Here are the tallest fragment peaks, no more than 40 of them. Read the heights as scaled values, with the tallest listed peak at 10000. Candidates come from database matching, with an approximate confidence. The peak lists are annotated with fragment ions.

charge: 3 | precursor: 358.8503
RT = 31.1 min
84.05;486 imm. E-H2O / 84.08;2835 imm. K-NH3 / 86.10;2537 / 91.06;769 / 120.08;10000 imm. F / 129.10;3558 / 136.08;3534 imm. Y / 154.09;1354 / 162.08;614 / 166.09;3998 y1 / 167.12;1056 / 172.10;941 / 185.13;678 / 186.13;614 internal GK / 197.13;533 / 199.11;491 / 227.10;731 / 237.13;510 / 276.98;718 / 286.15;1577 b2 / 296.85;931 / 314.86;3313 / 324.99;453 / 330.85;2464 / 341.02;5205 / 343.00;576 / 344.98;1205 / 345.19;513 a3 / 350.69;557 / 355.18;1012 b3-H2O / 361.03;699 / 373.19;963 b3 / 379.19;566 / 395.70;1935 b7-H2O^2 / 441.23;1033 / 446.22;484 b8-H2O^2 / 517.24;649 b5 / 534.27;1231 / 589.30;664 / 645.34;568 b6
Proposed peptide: RESSGKYTF (confidence 99%)
Precursor mass error: +13.8 ppm | Protein's organism: Homo sapiens | Order not fixed by the main ion series: R1-E2, S4-G5, Y7-T8

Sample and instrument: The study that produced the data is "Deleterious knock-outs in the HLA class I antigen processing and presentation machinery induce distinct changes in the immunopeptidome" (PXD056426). This sample is of Homo sapiens origin. The peptides were not produced by a protease digestion step. Instrument = Q Exactive HF; fragmentation = HCD.